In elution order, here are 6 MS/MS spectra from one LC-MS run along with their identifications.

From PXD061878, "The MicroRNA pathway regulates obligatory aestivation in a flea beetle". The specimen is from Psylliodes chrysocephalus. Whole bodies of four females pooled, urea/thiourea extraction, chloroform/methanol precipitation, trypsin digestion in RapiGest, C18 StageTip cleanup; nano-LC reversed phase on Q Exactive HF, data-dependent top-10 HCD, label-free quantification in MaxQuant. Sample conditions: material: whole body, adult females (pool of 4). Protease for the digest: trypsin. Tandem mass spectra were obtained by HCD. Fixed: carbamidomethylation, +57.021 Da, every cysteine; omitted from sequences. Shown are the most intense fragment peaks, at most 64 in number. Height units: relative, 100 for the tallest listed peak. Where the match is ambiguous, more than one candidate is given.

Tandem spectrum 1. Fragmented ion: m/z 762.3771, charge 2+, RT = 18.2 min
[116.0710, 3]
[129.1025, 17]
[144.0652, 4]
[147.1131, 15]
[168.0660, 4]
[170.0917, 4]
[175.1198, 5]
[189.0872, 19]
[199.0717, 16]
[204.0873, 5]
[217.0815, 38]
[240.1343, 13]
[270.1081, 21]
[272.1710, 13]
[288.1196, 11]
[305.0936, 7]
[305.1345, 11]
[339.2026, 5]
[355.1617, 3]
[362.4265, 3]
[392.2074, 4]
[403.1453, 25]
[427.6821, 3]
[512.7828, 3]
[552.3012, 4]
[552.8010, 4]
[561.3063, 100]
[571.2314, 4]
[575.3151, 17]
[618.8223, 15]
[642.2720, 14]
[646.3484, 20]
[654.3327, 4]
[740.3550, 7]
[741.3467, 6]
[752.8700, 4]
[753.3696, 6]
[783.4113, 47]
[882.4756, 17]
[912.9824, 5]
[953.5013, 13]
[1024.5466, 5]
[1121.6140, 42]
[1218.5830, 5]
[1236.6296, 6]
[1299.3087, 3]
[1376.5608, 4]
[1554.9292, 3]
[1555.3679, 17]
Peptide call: DTADPAAVHASGNGLK (high)
Annotated peaks:
ion	m/z
y1 +K	147.1131
y6	575.3151
y7 +A	646.3484
y8 +H	783.4113
y8++	392.2074
y9 +V	882.4756
y10 +A	953.5013
y11 +A	1024.5466
y11++	512.7828
y12 +P	1121.6140
y12++	561.3063
y13 +D	1236.6296
y13++	618.8223
y14++ +A	654.3327
b2 +DT	217.0815
b3 +A	288.1196
b4 +D	403.1453
b6 +PA	571.2314
b7 +A	642.2720
b8 +V	741.3467
y1-H2O	129.1025
y12-H2O++	552.3012
y12-NH3++	552.8010
b2-H2O	199.0717
b3-H2O	270.1081
a2	189.0872
p-H2O++	753.3696
internal PAA	240.1343
internal PAAV	339.2026
internal ADPA	355.1617

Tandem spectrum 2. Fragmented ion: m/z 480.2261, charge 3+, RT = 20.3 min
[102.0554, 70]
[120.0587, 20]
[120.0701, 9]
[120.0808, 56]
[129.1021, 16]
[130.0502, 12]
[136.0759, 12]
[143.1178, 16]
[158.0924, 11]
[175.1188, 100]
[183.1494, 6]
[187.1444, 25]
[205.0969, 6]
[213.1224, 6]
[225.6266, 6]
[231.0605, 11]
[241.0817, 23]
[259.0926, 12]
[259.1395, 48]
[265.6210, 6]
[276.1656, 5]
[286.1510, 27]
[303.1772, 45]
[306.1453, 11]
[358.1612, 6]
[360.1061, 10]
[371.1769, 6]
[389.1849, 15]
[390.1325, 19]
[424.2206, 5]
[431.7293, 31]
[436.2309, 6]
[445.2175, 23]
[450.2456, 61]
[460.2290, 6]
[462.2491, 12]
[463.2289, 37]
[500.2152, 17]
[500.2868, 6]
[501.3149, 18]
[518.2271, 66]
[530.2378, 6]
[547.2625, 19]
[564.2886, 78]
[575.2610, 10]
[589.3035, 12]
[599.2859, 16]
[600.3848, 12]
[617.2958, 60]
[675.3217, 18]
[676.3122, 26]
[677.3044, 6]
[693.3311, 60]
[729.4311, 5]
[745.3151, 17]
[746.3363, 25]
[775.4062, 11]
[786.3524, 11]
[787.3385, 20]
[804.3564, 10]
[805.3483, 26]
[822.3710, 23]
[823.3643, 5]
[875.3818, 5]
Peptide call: KMEEVEENFQR (high)
Annotated peaks:
ion	m/z
y1 +R	175.1188
y2 +Q	303.1772
y3 +F	450.2456
y3++	225.6266
y4 +N	564.2886
y5 +E	693.3311
y6 +E	822.3710
b3 +KME	389.1849
b4 +E	518.2271
b5 +V	617.2958
b6 +E	746.3363
b7 +E	875.3818
y1-NH3	158.0924
y2-NH3	286.1510
y4-NH3	547.2625
y5-H2O	675.3217
y6-H2O	804.3564
y6-NH3	805.3483
b3-H2O	371.1769
b4-H2O	500.2152
b5-H2O	599.2859
a5	589.3035
internal EE-H2O	241.0817
internal EE	259.0926
internal EEV	358.1612
internal MEE	390.1325
Imm-E	102.0554
Imm-F	120.0808

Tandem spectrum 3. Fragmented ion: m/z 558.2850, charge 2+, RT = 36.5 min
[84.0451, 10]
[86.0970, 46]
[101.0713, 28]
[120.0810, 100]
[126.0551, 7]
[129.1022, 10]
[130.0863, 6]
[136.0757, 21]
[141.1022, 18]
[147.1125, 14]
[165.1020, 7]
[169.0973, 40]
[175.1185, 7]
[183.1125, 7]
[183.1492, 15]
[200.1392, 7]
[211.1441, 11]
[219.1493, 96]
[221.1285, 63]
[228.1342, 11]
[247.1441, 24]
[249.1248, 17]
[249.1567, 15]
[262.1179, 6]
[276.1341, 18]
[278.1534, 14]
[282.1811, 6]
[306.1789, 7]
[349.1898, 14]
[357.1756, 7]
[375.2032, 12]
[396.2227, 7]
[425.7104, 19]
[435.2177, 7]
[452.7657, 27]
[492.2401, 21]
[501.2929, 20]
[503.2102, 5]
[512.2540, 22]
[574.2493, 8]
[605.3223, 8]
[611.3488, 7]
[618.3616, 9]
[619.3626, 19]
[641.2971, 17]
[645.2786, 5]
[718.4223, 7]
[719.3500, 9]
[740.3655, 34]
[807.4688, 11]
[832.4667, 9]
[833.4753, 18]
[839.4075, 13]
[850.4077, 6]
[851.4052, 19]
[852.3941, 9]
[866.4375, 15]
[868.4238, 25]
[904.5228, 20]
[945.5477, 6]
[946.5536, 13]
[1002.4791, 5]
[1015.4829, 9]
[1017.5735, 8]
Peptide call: VFQVEYAMK with an M+1 precursor (fairly high)
Annotated peaks:
ion	m/z
y1 +K	147.1125
y2 +M	278.1534
y3 +A	349.1898
y4 +Y	512.2540
y5 +E	641.2971
y6 +V	740.3655
y7 +Q	868.4238
y8 +F	1015.4829
b2 +VF	247.1441
b3 +Q	375.2032
y1-H2O	129.1022
y1-NH3	130.0863
y7-H2O	850.4077
y7-NH3	851.4052
y7-H2O++	425.7104
a2	219.1493
internal QV-CO	200.1392
internal QV	228.1342
internal FQ	276.1341
internal QVE	357.1756
Imm-E-H2O	84.0451
Imm-Q	101.0713
Imm-F	120.0810
Imm-Y	136.0757

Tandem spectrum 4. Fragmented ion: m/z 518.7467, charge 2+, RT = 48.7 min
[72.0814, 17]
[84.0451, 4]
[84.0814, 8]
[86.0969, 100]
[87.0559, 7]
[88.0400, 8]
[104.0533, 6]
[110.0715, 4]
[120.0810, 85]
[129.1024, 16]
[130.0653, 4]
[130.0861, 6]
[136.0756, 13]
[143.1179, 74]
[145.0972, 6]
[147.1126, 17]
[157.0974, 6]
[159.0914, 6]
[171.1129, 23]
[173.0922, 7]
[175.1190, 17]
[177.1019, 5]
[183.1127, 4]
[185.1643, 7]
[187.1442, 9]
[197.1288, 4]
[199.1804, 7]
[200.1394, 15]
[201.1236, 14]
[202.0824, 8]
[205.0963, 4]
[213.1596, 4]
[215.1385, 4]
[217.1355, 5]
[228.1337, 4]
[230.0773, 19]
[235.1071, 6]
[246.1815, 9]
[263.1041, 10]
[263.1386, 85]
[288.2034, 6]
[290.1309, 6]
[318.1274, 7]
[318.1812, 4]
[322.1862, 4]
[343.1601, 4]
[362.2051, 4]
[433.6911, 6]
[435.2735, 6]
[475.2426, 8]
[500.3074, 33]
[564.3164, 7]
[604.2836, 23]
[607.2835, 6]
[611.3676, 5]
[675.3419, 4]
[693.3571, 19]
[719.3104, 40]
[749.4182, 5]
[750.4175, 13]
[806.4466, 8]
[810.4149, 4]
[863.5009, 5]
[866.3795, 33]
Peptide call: GLFDENWR (high)
Annotated peaks:
ion	m/z
y1 +R	175.1190
y3 +NW	475.2426
y4 +E	604.2836
y5 +D	719.3104
y6 +F	866.3795
y6++	433.6911
b2 +GL	171.1129
b3 +F	318.1812
a2	143.1179
internal FD-CO	235.1071
internal FD	263.1041
Imm-E-H2O	84.0451
Imm-L/I	86.0969
Imm-N	87.0559
Imm-D	88.0400
Imm-F	120.0810
Imm-W	159.0914

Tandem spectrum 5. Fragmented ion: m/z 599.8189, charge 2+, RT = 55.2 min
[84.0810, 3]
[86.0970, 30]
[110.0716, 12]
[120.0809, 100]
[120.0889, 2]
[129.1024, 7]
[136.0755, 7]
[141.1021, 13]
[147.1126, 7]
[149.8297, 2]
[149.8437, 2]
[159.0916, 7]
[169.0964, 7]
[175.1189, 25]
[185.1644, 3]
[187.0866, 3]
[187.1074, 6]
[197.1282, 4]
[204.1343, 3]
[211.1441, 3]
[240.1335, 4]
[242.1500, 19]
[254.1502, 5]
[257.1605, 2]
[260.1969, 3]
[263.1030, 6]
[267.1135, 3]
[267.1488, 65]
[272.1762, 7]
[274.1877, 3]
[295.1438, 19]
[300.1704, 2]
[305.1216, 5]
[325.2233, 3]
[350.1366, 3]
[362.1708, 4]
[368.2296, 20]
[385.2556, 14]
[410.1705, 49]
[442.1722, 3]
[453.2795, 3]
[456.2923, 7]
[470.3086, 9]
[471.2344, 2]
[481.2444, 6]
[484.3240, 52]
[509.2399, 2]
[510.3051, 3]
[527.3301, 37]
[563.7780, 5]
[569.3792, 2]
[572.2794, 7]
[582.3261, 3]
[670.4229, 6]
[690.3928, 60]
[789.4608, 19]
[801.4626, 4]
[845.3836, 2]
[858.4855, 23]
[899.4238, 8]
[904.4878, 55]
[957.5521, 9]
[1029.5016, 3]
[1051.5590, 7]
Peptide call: FFDVYGPVVR (high)
Annotated peaks:
ion	m/z
y1 +R	175.1189
y2 +V	274.1877
y4 +PV	470.3086
y5 +G	527.3301
y6 +Y	690.3928
y7 +V	789.4608
y8 +D	904.4878
y9 +F	1051.5590
b2 +FF	295.1438
b3 +D	410.1705
b4 +V	509.2399
y2-NH3	257.1605
y4-NH3	453.2795
y5-NH3	510.3051
a2	267.1488
a4	481.2444
internal PV	197.1282
internal GPV	254.1502
internal FD	263.1030
internal FDV	362.1708
Imm-F	120.0809
Imm-Y	136.0755

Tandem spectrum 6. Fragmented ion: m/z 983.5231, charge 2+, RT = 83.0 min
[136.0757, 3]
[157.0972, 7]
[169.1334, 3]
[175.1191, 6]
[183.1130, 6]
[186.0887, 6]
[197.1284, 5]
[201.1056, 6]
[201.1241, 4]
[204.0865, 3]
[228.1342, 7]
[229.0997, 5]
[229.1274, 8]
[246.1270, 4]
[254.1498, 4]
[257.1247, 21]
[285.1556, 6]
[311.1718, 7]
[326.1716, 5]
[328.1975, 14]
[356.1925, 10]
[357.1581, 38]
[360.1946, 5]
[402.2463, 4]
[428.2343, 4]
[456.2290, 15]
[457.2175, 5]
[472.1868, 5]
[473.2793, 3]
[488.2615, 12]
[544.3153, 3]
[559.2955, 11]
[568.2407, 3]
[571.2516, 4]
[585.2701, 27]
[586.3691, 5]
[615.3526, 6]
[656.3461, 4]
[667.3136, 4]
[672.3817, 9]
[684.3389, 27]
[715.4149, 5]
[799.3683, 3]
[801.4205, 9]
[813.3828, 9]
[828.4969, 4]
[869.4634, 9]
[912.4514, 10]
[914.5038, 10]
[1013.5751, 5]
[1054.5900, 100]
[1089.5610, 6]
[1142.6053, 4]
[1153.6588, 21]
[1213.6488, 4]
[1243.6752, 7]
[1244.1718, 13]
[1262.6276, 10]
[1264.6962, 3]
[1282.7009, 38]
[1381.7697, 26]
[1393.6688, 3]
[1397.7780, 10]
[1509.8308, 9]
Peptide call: LDPMQVEVPEIEALLNR (high)
Annotated peaks:
ion	m/z
y1 +R	175.1191
y3 +LN	402.2463
y5 +AL	586.3691
y6 +E	715.4149
y7 +I	828.4969
y9 +PE	1054.5900
y10 +V	1153.6588
y11 +E	1282.7009
y12 +V	1381.7697
y13 +Q	1509.8308
y15++ +PM	869.4634
b3 +LDP	326.1716
b5 +MQ	585.2701
b6 +V	684.3389
b7 +E	813.3828
b8 +V	912.4514
y11-H2O	1264.6962
b5-NH3	568.2407
b6-NH3	667.3136
a2	201.1241
a6	656.3461
internal VP-CO	169.1334
internal VP	197.1284
internal PM-CO	201.1056
internal QV	228.1342
internal PM	229.0997
internal PMQ	357.1581
internal PMQV	456.2290
internal DPMQ	472.1868